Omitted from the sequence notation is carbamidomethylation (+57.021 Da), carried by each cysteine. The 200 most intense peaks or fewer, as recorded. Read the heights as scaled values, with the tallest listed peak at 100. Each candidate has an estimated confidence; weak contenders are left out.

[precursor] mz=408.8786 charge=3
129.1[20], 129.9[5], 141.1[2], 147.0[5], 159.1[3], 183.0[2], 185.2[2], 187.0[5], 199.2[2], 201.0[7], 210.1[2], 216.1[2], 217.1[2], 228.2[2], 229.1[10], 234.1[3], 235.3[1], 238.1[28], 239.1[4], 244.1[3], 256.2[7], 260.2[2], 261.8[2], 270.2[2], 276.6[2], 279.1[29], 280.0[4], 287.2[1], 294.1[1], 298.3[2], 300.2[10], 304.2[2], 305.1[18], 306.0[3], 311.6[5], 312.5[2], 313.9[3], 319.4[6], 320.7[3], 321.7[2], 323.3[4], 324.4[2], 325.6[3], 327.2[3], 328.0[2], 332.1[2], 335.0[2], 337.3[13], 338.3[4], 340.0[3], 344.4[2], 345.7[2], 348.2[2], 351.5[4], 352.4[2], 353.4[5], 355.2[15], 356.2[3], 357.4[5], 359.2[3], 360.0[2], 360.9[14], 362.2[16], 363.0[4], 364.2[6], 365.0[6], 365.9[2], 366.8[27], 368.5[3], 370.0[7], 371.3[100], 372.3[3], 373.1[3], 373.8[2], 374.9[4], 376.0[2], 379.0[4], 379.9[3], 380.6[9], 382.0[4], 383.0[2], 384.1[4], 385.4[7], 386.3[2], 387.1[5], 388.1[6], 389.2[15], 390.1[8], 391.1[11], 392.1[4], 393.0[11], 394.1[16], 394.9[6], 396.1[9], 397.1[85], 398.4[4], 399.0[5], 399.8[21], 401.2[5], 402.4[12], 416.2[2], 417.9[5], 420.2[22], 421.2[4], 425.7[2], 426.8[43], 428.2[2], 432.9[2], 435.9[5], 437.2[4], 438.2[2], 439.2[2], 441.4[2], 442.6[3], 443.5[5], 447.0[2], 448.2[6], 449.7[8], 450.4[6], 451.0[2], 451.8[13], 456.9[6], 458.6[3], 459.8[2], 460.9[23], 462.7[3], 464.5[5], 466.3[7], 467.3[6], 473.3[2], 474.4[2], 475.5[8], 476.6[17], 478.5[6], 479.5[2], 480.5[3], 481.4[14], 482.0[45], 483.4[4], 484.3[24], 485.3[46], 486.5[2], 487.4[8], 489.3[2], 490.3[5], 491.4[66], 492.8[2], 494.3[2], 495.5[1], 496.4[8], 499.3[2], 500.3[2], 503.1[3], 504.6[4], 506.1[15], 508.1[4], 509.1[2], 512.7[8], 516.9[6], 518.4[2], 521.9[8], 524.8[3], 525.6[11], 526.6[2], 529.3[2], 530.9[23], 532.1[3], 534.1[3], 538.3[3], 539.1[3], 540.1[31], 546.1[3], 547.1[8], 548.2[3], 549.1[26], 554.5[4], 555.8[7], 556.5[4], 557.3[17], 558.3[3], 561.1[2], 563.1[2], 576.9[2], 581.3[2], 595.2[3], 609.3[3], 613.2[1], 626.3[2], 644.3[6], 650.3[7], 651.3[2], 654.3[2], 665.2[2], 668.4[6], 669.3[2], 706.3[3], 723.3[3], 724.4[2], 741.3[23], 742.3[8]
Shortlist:
- (+27.99)-VKVEPSHDASK: 80%
Measured neutral mass: 1223.614 Da
Fragment matches:
y1 +K	147.0
y2 +S	234.1
y3 +A	305.1
y4 +D	420.2
y5 +H	557.3
y5^2	279.1
y6 +S	644.3
y7 +P	741.3
y7^2	371.3
y9^2 +VE	485.3
b2 +(+27.99)-VK	256.2
b3 +V	355.2
b4 +E	484.3
b6 +PS	668.4
b8^2 +HD	460.9
b9^2 +A	496.4
b10^2 +S	540.1
y8-18^2	426.8
b8-18^2	451.8
b9-18^2	487.4
y1-18 or b2^2	129.1
b3 iso1	356.2
y4 iso1	421.2
y5 iso1	558.3
b6 iso1	669.3
y7 iso1	742.3

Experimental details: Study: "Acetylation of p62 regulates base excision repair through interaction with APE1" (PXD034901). In terms of species, the sample is from Homo sapiens. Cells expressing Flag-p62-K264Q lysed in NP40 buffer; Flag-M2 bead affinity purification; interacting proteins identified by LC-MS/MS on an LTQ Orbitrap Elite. The proteins were cleaved with trypsin. Tandem mass spectra were obtained on LTQ Orbitrap Elite by means of CID fragmentation. The fragment scans are low resolution (about ±0.5 m/z).